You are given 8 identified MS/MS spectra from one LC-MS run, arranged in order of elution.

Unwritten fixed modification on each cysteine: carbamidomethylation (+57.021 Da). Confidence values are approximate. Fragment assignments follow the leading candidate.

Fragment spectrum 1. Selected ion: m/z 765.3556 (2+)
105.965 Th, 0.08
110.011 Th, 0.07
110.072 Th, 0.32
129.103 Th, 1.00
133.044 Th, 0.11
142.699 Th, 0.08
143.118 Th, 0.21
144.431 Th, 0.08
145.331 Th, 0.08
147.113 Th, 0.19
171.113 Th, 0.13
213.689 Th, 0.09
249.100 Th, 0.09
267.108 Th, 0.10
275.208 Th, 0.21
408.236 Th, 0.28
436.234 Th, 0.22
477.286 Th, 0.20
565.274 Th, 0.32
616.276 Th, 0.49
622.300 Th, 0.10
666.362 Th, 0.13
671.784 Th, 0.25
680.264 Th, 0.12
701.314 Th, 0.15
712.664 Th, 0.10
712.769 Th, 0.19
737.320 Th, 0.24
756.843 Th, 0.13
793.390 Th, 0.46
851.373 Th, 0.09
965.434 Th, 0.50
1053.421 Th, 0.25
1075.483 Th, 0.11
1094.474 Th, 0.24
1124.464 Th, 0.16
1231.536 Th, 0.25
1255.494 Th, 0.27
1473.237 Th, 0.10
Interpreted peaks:
y1: 147.113
y2: 275.208
y4: 477.286
y8: 793.390
y10: 965.434
y11: 1094.474
y12: 1231.536
y12++: 616.276
b2: 171.113
b4: 436.234
b5: 565.274
b6: 622.300
b7: 737.320
b9: 851.373
b11: 1053.421
b12: 1124.464
b13: 1255.494
y1-H2O: 129.103
y13-NH3++: 671.784
a2: 143.118
a4: 408.236
prec-NH3++: 756.843
internal-HE-H2O: 249.100
internal-HE: 267.108
H immonium: 110.072
Possible identities:
1. GIQHEGN[Deamidated]GGSDAMKK, very high, 99%

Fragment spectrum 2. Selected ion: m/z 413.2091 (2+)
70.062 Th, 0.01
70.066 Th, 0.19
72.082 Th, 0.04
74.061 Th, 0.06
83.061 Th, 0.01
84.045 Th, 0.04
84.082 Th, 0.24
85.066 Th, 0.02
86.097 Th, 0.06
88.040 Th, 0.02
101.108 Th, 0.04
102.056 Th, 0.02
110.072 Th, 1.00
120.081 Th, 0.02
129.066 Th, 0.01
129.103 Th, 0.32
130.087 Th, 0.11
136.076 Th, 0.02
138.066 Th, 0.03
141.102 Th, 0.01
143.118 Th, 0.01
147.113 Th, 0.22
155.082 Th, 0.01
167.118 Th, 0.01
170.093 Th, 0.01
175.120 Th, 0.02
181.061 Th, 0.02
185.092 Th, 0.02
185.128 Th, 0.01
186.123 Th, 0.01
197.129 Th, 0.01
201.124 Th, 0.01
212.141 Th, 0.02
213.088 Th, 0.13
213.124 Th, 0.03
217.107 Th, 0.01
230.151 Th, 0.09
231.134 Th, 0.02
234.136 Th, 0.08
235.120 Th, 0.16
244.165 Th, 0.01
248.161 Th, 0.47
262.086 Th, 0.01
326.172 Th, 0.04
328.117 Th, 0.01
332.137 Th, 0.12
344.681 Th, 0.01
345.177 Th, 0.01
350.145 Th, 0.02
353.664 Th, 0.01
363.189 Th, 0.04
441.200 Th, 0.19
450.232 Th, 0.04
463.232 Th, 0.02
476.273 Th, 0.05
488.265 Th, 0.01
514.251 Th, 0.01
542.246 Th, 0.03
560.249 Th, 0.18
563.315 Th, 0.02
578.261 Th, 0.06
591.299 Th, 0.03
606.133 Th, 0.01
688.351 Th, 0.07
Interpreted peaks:
y1: 147.113
y2: 248.161
y3: 363.189
y4: 476.273
y5: 591.299
y6: 688.351
y6++: 344.681
b2: 235.120
b3: 350.145
b4: 463.232
b5: 578.261
y1-H2O: 129.103
y1-NH3: 130.087
y2-H2O: 230.151
y2-NH3: 231.134
y3-H2O: 345.177
b2-H2O: 217.107
b3-H2O: 332.137
b5-H2O: 560.249
internal-PD-CO: 185.092
internal-PD: 213.088
internal-PDI: 326.172
internal-PDID: 441.200
internal-PDIDT: 542.246
P immonium: 70.066
T immonium: 74.061
K-NH3 immonium: 84.082
L/I immonium: 86.097
D immonium: 88.040
K immonium: 101.108
H immonium: 110.072
Possible identities:
1. HPDIDTK, very high, 99%

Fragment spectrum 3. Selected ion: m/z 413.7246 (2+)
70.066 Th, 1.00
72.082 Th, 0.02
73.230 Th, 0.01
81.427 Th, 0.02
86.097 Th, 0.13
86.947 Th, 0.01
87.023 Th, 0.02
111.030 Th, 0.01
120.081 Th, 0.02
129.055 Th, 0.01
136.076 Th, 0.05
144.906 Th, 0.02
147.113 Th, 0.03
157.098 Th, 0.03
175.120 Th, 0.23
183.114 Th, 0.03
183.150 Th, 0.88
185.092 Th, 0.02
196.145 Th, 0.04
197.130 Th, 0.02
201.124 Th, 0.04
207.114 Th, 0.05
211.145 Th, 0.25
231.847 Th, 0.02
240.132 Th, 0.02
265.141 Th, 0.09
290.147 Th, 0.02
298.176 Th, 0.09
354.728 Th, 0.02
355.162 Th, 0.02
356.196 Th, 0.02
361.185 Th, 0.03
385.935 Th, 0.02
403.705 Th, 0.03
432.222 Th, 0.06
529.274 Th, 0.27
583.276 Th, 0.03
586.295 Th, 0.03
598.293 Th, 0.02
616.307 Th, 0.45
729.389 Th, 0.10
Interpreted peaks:
y1: 175.120
y2: 290.147
y3: 361.185
y4: 432.222
y5: 529.274
y5++: 265.141
y6: 616.307
y7: 729.389
b2: 211.145
b3: 298.176
y6-H2O: 598.293
y7-H2O++: 356.196
a2: 183.150
internal-SP-CO: 157.098
internal-IS-H2O: 183.114
internal-SP: 185.092
internal-IS: 201.124
internal-PAAD: 355.162
P immonium: 70.066
L/I immonium: 86.097
Possible identities:
1. PISPAADR, very high, 99%

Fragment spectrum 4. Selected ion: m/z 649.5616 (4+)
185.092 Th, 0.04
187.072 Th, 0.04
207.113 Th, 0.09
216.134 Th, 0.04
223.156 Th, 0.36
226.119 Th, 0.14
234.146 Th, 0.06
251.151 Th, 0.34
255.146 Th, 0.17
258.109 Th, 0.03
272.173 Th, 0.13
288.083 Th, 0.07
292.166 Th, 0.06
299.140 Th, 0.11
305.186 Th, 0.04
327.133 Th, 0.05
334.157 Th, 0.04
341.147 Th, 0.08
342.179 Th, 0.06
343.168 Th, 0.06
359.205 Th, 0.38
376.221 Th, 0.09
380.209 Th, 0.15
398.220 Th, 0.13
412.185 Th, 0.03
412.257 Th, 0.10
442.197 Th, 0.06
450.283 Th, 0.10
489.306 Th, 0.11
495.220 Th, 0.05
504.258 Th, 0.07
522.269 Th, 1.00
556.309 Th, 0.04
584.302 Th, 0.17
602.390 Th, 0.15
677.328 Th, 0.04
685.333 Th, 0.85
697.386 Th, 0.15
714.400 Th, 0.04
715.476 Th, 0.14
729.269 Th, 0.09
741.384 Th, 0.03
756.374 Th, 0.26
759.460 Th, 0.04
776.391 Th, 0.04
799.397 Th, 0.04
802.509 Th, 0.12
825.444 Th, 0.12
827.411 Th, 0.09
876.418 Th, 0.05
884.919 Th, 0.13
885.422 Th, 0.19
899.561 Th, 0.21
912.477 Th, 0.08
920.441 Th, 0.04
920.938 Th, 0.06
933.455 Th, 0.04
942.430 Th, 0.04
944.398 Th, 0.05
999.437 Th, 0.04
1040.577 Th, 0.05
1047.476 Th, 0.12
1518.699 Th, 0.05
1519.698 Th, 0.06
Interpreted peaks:
y2: 272.173
y3: 359.205
y4: 522.269
y5: 685.333
y5++: 343.168
y6: 756.374
y7: 827.411
y8: 942.430
b2: 251.151
b3: 398.220
b4: 584.302
b5: 697.386
b6: 825.444
b7: 912.477
b8: 1040.577
b12++: 741.384
b15++: 884.919
b16++: 920.441
y2-NH3: 255.146
y3-NH3: 342.179
y4-H2O: 504.258
b3-H2O: 380.209
a2: 223.156
a4: 556.309
internal-SP: 185.092
internal-DA: 187.072
internal-SK: 216.134
internal-PQ: 226.119
internal-DAA: 258.109
internal-N[Deamidated]GD: 288.083
internal-YY-CO: 299.140
internal-YY: 327.133
internal-FW: 334.157
internal-PQSE: 442.197
b15++ 13C: 885.422
b16++ 13C: 920.938
Possible identities:
1. HIFWLQSKPQSEN[Deamidated]GDAAYYSPR, high, 95%

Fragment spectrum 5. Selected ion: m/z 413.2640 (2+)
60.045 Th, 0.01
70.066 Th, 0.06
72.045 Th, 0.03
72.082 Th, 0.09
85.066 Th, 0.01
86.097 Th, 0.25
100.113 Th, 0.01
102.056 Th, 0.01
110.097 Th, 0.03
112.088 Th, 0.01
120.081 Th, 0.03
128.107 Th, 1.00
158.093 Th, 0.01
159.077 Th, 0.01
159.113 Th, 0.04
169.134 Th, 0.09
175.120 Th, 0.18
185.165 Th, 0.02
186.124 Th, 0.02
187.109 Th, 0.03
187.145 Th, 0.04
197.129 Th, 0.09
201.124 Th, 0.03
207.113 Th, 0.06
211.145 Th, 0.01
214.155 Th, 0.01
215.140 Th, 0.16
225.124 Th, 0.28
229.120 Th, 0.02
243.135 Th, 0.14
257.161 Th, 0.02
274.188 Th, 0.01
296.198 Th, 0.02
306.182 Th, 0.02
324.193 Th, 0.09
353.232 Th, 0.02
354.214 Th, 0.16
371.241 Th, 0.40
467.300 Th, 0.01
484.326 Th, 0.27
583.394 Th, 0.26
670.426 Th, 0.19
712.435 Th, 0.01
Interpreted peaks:
y1: 175.120
y2: 274.188
y3: 371.241
y4: 484.326
y5: 583.394
y6: 670.426
b2: 243.135
y1-NH3: 158.093
y2-NH3: 257.161
y3-H2O: 353.232
y3-NH3: 354.214
y4-NH3: 467.300
b2-H2O: 225.124
b3-H2O: 324.193
a1: 128.107
a2: 215.140
internal-SV-CO: 159.113
internal-PV-CO: 169.134
internal-SV: 187.109
internal-PV: 197.129
internal-IP: 211.145
S immonium: 60.045
P immonium: 70.066
V immonium: 72.082
L/I immonium: 86.097
R-NH3 immonium: 112.088
Possible identities:
1. [Acetyl]-LSVIPVR, high, 90%

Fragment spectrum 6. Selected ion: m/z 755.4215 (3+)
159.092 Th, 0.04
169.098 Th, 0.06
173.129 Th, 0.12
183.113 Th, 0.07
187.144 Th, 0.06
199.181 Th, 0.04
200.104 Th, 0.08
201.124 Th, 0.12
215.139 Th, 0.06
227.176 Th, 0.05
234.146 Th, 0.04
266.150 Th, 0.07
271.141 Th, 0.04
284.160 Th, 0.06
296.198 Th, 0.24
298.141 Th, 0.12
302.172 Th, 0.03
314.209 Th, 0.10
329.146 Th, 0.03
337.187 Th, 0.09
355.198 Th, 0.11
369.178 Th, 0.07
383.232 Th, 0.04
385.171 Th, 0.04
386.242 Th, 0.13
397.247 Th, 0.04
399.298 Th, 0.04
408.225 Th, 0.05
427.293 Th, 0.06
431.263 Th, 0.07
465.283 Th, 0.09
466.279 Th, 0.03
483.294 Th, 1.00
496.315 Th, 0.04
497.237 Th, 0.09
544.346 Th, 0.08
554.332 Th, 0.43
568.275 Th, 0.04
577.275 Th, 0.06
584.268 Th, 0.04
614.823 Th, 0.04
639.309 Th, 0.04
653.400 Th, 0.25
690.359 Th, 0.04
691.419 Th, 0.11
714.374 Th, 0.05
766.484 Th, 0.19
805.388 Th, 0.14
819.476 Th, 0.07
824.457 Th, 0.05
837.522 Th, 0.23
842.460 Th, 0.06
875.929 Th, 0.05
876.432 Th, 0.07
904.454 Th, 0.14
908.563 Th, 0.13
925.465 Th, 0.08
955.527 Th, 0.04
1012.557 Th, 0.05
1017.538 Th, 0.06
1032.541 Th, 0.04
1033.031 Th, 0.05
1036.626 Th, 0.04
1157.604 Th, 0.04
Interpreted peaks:
y4: 386.242
y5: 483.294
y6: 554.332
y7: 653.400
y8: 766.484
y9: 837.522
y10: 908.563
y11: 1036.626
b2: 201.124
b3: 314.209
b4: 427.293
b12: 1157.604
b2-H2O: 183.113
b3-H2O: 296.198
b5-H2O: 496.315
b9-H2O: 842.460
a2: 173.129
a4: 399.298
internal-PA: 169.098
internal-TL-CO: 187.144
internal-LL-CO: 199.181
internal-AQ: 200.104
internal-TL: 215.139
internal-LL: 227.176
internal-APP: 266.150
internal-AQA: 271.141
internal-PAE: 298.141
internal-EAQ: 329.146
internal-APPA: 337.187
internal-PAEA: 369.178
internal-SPAE: 385.171
internal-PAEAQ: 497.237
internal-PAEAQA: 568.275
Possible identities:
1. VTLLSSATSPAEAQAALVAPPAAK, very high, 99%

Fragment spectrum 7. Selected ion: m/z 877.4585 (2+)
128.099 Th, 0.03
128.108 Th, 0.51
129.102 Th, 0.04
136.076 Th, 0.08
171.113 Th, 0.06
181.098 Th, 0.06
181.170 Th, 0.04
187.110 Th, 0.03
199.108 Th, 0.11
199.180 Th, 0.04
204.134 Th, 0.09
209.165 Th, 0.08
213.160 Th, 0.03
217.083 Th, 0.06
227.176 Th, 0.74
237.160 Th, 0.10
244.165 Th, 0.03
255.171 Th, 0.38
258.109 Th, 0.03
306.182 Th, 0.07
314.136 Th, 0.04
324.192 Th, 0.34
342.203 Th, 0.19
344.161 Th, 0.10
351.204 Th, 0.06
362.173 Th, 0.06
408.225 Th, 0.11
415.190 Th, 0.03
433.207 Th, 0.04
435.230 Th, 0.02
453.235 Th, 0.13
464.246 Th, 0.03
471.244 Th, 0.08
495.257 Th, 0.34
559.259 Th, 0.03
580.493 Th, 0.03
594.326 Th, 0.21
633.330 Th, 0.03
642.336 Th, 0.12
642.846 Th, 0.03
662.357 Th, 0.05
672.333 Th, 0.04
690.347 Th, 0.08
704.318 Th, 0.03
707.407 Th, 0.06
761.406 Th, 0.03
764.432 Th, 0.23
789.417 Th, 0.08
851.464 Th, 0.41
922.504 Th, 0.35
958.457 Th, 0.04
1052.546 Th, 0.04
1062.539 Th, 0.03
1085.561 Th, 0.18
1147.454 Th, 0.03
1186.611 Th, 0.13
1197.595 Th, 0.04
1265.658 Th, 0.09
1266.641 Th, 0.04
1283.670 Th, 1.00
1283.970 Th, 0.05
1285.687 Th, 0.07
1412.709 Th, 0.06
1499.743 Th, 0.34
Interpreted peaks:
y2: 204.134
y3: 351.204
y4: 408.225
y5: 495.257
y6: 594.326
y7: 707.407
y8: 764.432
y9: 851.464
y10: 922.504
y11: 1085.561
y12: 1186.611
y13: 1283.670
y13++: 642.336
y14: 1412.709
y15: 1499.743
b2: 255.171
b3: 342.203
b4: 471.244
y1-H2O: 129.102
y2-NH3: 187.110
y13-H2O: 1265.658
y13-NH3: 1266.641
y13-H2O++: 633.330
b2-H2O: 237.160
b3-H2O: 324.192
b4-H2O: 453.235
a1: 128.108
a2: 227.176
internal-GL: 171.113
internal-PT-H2O: 181.098
internal-PT: 199.108
internal-LV: 213.160
internal-SE: 217.083
internal-SEP: 314.136
internal-PTY-H2O: 344.161
internal-PTY: 362.173
internal-PTYA: 433.207
Y immonium: 136.076
Possible identities:
1. [Acetyl]-LVSEPTYASGLVSGFGK, high, 85%
2. none of these, very low, 15%

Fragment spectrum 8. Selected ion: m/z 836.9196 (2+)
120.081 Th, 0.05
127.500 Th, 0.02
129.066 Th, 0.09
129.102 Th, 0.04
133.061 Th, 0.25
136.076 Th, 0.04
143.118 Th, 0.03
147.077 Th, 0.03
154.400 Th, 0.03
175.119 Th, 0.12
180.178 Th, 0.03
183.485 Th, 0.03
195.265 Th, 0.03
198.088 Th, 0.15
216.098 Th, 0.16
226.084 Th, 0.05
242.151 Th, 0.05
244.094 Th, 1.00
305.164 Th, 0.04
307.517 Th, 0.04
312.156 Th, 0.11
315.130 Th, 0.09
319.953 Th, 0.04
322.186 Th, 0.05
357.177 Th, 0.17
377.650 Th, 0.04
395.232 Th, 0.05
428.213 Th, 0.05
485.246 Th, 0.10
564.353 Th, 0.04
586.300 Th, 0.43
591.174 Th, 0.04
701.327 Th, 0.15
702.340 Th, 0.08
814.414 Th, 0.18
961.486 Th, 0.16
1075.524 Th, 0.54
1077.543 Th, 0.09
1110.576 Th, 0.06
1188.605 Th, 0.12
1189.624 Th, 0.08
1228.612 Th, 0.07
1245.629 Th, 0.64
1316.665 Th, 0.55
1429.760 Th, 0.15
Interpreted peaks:
y1: 175.119
y2: 322.186
y3: 485.246
y4: 586.300
y5: 701.327
y6: 814.414
y7: 961.486
y8: 1075.524
y10: 1245.629
y11: 1316.665
y12: 1429.760
b2: 244.094
b3: 357.177
b4: 428.213
b11: 1188.605
y2-NH3: 305.164
y10-NH3: 1228.612
b2-H2O: 226.084
a2: 216.098
internal-AG: 129.066
internal-QI: 242.151
F immonium: 120.081
Y immonium: 136.076
Possible identities:
1. N[Deamidated]QIAGLNFIDTYFR, high, 90%
2. NQ[Deamidated]IAGLNFIDTYFR, very low, 5%

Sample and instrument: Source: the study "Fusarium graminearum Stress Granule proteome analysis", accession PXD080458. The biological source of the sample is Fusarium graminearum. Recorded for this sample: extract: stress granule-enriched fraction. enzyme=trypsin. Tandem mass spectra were obtained on Q Exactive.